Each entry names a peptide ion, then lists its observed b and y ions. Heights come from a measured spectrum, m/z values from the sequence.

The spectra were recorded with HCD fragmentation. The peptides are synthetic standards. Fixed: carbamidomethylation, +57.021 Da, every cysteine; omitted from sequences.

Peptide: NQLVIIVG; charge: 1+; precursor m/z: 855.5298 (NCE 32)
243.109(71)(b2) 356.193(100)(b3)
455.261(71)(b4) 568.345(32)(b5)
681.429(7)(b6) 780.498(1)(b7)

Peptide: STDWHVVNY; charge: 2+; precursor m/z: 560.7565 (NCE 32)
182.081(82)(y1) 189.087(41)(b2)
296.124(38)(y2) 304.114(7)(b3)
314.130(1)(b5++) 363.664(4)(b6++)
395.193(3)(y3) 490.193(6)(b4)
627.252(87)(b5) 631.320(10)(y5)
726.321(100)(b6) 817.399(6)(y6)
825.389(46)(b7) 932.426(14)(y7)
939.432(20)(b8) 1033.474(1)(y8)

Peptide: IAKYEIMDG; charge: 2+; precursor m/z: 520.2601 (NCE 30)
185.128(21)(b2) 191.066(100)(y2)
303.168(1)(b5++) 313.223(6)(b3)
322.107(22)(y3) 359.710(4)(b6++)
425.231(1)(b7++) 435.191(3)(y4)
476.287(7)(b4) 482.744(5)(b8++)
605.329(36)(b5) 718.413(55)(b6)
727.297(1)(y6) 849.454(17)(b7)
855.392(20)(y7) 926.429(21)(y8)

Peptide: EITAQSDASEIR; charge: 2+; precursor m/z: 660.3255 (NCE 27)
175.119(9)(y1) 243.134(28)(b2)
288.203(11)(y2) 344.182(15)(b3)
415.219(6)(b4) 417.246(6)(y3)
453.220(21)(y8++) 488.738(5)(y9++)
504.278(14)(y4) 539.262(27)(y10++)
543.277(7)(b5) 575.315(17)(y5)
595.804(2)(y11++) 630.309(2)(b6)
690.342(28)(y6) 745.336(1)(b7)
777.374(100)(y7) 905.432(71)(y8)
976.469(43)(y9) 1077.517(66)(y10)

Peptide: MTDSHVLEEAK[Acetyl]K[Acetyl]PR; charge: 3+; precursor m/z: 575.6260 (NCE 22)
233.095(13)(b2) 272.172(39)(y2)
306.695(10)(y4++) 336.145(2)(b6++)
342.214(21)(y5++) 392.687(5)(b7++)
406.735(6)(y6++) 442.277(43)(y3)
457.208(14)(b8++) 471.256(3)(y7++)
521.729(27)(b9++) 557.248(15)(b10++)
572.213(2)(b5) 612.383(42)(y4)
642.300(13)(b11++) 645.862(3)(y10++)
671.282(11)(b6) 683.420(29)(y5)
689.378(10)(y11++) 727.353(15)(b12++)
746.891(49)(y12++) 784.366(13)(b7)
797.415(100)(y13++) 812.462(17)(y6)
913.408(18)(b8) 941.505(13)(y7)
1042.451(16)(b9) 1054.589(7)(y8)
1113.488(6)(b10) 1283.594(3)(b11)